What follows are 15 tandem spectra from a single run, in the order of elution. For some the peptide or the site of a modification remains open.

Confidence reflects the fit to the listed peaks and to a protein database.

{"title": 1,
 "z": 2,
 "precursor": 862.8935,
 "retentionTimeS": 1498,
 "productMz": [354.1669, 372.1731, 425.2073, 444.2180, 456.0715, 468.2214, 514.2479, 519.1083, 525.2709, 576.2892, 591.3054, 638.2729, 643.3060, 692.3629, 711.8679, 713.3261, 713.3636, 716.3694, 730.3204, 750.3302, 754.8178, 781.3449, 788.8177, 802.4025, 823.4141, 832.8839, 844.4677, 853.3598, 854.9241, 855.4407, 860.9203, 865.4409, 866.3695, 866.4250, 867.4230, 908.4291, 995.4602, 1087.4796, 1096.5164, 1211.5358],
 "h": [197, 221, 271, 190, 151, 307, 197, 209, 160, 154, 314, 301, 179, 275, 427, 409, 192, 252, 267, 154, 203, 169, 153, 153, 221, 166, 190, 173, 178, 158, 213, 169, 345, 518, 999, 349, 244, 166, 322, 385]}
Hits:
1. ELEAADTSSETVDTTR (confidence 90%)
Modified residues: none | Elemental formula: C68H113N19O33 | Neutral mass: 1723.772 Da
Peak assignments: [(354.1669, "b3-18"), (372.1731, "b3"), (425.2073, "b4-18"), (514.2479, "b5"), (591.3054, "y5"), (692.3629, "y6"), (730.3204, "b7"), (908.4291, "y8"), (995.4602, "y9"), (1096.5164, "y10"), (1211.5358, "y11")]

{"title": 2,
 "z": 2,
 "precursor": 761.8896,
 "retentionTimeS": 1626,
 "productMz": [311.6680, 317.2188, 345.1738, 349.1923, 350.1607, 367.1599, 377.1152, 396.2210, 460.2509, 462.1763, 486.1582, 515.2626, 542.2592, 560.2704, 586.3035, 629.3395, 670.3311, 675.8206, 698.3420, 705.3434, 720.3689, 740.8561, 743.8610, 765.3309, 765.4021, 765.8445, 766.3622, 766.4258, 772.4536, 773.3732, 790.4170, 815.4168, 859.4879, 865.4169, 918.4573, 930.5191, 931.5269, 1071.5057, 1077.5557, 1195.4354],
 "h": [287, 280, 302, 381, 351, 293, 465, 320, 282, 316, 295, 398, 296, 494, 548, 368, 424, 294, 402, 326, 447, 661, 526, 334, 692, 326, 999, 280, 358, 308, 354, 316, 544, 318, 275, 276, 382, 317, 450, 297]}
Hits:
1. VSTSAM(ox)ASSISPAIGK (confidence 90%)
Modified residues: oxidation on M6 | Elemental formula: C63H111N17O24S | Neutral mass: 1521.765 Da
Peak assignments: [(317.2188, "y3"), (772.4536, "y8"), (859.4879, "y9"), (930.5191, "y10"), (1077.5557, "y11")]

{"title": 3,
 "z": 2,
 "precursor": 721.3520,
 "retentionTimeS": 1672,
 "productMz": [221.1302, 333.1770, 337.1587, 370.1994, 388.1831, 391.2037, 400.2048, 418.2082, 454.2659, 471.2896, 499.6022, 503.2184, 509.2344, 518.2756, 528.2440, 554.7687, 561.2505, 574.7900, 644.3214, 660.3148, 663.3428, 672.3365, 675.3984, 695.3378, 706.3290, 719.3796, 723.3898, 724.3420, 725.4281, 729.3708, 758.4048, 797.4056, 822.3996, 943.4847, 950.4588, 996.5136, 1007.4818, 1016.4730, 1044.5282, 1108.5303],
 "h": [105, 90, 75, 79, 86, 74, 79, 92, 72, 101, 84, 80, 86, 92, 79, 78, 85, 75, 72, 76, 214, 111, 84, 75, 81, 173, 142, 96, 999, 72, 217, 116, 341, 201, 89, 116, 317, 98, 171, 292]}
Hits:
1. VSFTGQGETQLM(ox)K (confidence 90%)
Modified residues: oxidation on M12 | Elemental formula: C61H100N16O22S | Neutral mass: 1440.689 Da
Peak assignments: [(471.2896, "y4-64"), (554.7687, "y10(2+)"), (758.4048, "y7-64"), (822.3996, "y7"), (943.4847, "y9-64"), (950.4588, "y8"), (1007.4818, "y9"), (1044.5282, "y10-64"), (1108.5303, "y10")]

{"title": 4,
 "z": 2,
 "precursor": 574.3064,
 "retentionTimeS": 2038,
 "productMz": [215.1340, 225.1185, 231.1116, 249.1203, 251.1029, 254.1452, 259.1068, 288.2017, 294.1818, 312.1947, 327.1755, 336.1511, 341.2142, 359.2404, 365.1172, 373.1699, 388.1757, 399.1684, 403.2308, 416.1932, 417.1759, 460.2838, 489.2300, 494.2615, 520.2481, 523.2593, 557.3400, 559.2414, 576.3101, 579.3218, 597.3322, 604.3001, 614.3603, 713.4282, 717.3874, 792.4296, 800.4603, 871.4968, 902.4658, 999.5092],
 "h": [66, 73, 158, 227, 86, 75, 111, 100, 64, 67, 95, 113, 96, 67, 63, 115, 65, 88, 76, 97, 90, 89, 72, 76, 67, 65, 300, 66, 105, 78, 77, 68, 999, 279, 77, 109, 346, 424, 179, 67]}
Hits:
1. EFASVGPTLAR (confidence 99%)
Modified residues: none | Elemental formula: C51H82N14O16 | Neutral mass: 1146.598 Da
Peak assignments: [(249.1203, "a2"), (259.1068, "b2-18"), (359.2404, "y3"), (417.1759, "b4-18"), (460.2838, "y4"), (557.3400, "y5"), (597.3322, "y6-17"), (614.3603, "y6"), (713.4282, "y7"), (800.4603, "y8"), (871.4968, "y9"), (902.4658, "b9")]

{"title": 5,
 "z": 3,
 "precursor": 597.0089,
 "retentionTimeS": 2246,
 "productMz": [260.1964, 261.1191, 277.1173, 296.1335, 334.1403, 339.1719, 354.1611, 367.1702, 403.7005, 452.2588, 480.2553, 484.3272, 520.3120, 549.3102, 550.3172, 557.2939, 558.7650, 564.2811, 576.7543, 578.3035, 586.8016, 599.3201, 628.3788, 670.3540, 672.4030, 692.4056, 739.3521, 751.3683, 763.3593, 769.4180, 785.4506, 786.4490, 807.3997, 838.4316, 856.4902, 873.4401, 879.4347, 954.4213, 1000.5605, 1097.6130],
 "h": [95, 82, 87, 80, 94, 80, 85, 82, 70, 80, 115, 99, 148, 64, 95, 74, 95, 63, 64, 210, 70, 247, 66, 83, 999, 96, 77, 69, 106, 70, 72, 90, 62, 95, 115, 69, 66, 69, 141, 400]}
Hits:
1. LVLASHAPPVFHPYIK (confidence 90%)
Modified residues: none | Elemental formula: C88H133N21O19 | Neutral mass: 1788.005 Da
Peak assignments: [(260.1964, "y2"), (296.1335, "internal ASH"), (367.1702, "internal ASHA"), (452.2588, "y7(2+)"), (520.3120, "y4"), (549.3102, "y9(2+)"), (578.3035, "internal PPVFH"), (692.4056, "b7"), (1000.5605, "y8"), (1097.6130, "y9")]

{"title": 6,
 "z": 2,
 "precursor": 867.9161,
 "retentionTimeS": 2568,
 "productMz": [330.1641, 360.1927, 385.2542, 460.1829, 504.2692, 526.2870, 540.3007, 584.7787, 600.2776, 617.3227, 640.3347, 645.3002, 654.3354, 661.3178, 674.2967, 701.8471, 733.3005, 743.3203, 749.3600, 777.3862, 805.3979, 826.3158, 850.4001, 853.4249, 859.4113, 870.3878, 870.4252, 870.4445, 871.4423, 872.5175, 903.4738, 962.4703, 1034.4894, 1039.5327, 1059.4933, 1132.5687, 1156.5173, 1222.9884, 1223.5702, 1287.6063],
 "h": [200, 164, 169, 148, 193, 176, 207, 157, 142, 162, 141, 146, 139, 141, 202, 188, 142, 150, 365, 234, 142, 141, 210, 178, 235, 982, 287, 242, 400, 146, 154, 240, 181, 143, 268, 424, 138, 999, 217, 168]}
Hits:
1. DLTSGEGLETEVVEEK (confidence 90%)
Modified residues: none | Elemental formula: C72H119N17O32 | Neutral mass: 1733.818 Da
Peak assignments: [(330.1641, "b3"), (504.2692, "y4"), (859.4113, "prec-17(2+)"), (962.4703, "y8"), (1132.5687, "y10")]

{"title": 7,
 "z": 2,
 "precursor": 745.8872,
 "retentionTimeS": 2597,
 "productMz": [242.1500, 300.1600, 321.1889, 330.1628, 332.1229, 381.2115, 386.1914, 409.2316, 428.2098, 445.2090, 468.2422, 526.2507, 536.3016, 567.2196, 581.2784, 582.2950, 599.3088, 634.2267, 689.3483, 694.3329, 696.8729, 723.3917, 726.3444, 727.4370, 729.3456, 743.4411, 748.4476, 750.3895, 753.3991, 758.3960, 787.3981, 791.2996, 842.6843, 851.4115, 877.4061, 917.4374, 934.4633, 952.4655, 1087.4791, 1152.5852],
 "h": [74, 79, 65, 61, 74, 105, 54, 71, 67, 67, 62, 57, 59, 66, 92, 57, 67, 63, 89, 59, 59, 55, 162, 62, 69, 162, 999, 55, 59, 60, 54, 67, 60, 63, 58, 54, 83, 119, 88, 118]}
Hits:
1. LPQSITGEEFLEK (confidence 90%)
Modified residues: none | Elemental formula: C67H107N15O23 | Neutral mass: 1489.760 Da
Peak assignments: [(321.1889, "b3-18"), (536.3016, "y4"), (689.3483, "y12(2+)"), (851.4115, "y7"), (934.4633, "y8-18"), (952.4655, "y8"), (1152.5852, "y10")]

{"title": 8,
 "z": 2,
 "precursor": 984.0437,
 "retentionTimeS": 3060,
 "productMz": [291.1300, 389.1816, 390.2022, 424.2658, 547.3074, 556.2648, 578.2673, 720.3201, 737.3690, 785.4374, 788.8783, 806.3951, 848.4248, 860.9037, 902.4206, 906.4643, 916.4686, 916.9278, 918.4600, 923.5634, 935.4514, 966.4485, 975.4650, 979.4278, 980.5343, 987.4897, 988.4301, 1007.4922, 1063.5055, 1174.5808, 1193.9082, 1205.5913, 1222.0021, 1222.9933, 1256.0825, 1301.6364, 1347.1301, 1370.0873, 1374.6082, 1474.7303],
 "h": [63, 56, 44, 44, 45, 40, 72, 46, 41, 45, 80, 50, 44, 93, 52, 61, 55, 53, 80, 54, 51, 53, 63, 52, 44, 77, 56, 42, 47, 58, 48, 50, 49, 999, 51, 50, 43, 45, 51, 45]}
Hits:
1. LLINVIQEGPVQVSGGESK (confidence 60%)
Neutral mass: 1966.073 Da
Peak assignments: [(923.5634, "b8"), (1301.6364, "y13")]

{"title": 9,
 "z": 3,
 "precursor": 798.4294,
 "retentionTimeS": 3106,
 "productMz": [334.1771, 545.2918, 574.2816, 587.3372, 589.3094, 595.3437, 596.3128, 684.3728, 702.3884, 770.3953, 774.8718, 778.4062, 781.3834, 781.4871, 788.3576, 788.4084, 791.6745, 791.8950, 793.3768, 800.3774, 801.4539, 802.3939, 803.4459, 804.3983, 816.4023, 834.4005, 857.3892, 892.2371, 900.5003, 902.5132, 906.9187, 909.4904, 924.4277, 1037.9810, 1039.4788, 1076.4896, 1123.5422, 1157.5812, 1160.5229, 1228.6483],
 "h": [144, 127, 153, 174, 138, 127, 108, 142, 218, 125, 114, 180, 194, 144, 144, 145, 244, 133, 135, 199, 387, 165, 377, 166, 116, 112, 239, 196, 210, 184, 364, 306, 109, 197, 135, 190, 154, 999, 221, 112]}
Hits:
1. KVQQILASTSYNGTTVIWDLR (confidence 90%)
Modified residues: none | Elemental formula: C107H173N29O33 | Neutral mass: 2392.266 Da
Peak assignments: [(589.3094, "y4"), (684.3728, "y5-18"), (702.3884, "y5"), (781.4871, "b7"), (788.4084, "b15-17(2+)"), (801.4539, "y6"), (902.5132, "y7"), (1157.5812, "y10-17")]

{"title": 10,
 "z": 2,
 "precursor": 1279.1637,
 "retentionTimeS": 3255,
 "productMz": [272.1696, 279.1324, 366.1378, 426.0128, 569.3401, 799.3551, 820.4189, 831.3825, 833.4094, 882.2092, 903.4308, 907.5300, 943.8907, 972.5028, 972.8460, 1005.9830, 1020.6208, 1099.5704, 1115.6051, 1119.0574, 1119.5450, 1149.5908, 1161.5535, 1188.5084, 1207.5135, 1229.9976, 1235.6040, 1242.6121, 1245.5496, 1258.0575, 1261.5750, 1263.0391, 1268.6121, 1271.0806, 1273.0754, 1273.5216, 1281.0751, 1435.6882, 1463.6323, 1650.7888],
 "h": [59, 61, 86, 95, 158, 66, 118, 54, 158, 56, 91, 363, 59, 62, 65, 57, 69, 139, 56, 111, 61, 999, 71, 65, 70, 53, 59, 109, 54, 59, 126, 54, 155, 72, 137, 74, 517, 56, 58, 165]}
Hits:
1. TSGLPSQTSGAGSAYATLPQLPLSPR (confidence 60%)
Neutral mass: 2556.313 Da
Peak assignments: [(272.1696, "y2"), (569.3401, "y5"), (907.5300, "y8"), (1020.6208, "y9"), (1650.7888, "b18")]

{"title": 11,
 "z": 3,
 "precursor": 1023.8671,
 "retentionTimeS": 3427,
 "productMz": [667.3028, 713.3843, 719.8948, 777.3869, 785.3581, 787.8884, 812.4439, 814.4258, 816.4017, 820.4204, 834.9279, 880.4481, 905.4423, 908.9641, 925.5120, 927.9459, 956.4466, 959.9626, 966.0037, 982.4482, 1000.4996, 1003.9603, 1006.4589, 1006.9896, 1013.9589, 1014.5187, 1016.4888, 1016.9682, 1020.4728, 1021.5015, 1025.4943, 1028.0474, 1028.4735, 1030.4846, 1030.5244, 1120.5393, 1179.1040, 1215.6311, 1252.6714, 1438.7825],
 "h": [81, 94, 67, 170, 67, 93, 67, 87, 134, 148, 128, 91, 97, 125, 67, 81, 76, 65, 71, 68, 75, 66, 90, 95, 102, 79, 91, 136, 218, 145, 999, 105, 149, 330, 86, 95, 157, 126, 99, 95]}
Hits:
1. AAEVTGLAVEQAIGKPVSDLVEDDSVETVK (confidence 60%)
Neutral mass: 3068.579 Da
Peak assignments: [(713.3843, "b8"), (719.8948, "b15(2+)"), (777.3869, "y7"), (812.4439, "b9"), (816.4017, "y15(2+)"), (880.4481, "y16(2+)"), (908.9641, "y17(2+)"), (1120.5393, "y10"), (1179.1040, "y22(2+)"), (1215.6311, "y11-18"), (1438.7825, "b15")]

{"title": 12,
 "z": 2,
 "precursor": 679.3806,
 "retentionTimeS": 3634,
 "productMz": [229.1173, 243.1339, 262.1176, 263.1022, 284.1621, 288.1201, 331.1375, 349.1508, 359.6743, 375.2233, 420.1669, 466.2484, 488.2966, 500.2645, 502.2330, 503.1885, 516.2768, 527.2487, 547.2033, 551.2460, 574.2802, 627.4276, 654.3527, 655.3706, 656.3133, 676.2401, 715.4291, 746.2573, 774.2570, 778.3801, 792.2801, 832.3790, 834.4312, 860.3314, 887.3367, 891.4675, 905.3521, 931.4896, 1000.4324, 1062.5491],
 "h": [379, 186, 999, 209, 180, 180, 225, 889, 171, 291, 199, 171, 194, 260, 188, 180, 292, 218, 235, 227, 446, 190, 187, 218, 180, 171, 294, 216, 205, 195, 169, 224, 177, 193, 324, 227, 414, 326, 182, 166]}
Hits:
1. SAEELLNIIIDK (confidence 90%)
Modified residues: none | Elemental formula: C60H104N14O21 | Neutral mass: 1356.747 Da
Peak assignments: [(288.1201, "b3"), (375.2233, "y3"), (715.4291, "y6")]

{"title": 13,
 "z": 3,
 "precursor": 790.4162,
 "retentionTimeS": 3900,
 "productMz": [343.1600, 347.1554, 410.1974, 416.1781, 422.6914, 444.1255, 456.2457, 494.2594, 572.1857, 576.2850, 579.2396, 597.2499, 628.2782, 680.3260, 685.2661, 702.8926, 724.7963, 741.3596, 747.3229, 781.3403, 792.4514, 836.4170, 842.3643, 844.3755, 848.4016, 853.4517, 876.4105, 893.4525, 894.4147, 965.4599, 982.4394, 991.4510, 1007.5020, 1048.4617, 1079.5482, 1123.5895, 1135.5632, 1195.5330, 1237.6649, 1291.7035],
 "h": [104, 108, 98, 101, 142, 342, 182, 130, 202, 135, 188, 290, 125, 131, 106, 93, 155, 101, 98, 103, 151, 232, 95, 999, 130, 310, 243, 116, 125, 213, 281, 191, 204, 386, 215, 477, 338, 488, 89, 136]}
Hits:
1. IPVSSAPPGSWVLIEGVDASIM(ox)K (confidence 90%)
Modified residues: oxidation on M22 | Elemental formula: C107H173N25O33S | Neutral mass: 2368.227 Da
Peak assignments: [(410.1974, "y8-17(2+)"), (494.2594, "y4"), (680.3260, "y6"), (836.4170, "y8"), (965.4599, "y9"), (1079.5482, "b11"), (1291.7035, "b13")]

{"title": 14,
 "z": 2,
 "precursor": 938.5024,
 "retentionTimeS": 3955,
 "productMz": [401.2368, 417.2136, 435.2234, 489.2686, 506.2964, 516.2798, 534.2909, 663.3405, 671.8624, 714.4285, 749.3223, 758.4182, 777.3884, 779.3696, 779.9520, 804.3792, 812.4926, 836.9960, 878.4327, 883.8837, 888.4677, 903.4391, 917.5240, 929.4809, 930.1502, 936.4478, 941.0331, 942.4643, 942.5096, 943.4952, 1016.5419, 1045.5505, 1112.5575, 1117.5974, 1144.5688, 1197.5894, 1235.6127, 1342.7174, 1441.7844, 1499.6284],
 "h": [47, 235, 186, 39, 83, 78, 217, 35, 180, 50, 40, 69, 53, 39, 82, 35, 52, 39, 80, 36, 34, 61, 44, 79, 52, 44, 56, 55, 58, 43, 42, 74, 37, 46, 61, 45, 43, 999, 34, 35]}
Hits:
1. AVTYVPQAEVLWLMGAK (confidence 90%)
Modified residues: none | Elemental formula: C88H138N20O23S | Neutral mass: 1874.990 Da
Peak assignments: [(417.2136, "b4-18"), (435.2234, "b4"), (506.2964, "a5"), (516.2798, "b5-18"), (534.2909, "b5"), (671.8624, "y12(2+)"), (917.5240, "y8"), (1117.5974, "y10"), (1342.7174, "y12"), (1441.7844, "y13")]

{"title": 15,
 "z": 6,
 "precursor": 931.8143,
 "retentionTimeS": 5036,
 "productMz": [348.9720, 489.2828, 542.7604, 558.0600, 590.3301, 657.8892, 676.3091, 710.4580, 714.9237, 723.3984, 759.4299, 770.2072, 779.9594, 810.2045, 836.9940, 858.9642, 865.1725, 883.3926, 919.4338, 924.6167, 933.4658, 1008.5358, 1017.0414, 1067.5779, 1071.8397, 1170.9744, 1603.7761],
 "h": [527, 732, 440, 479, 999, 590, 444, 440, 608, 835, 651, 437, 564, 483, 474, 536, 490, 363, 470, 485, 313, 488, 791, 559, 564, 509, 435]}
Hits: no peptide assigned
Neutral mass: 5584.842 Da

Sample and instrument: Derived from Arabidopsis thaliana. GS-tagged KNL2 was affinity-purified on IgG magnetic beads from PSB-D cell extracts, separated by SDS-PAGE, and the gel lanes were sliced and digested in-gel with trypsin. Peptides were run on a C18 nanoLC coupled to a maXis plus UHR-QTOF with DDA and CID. Sample details: extract: IgG bead affinity purification, in-gel tryptic digest. Peptides were generated by digestion with trypsin. Data acquired on maXis.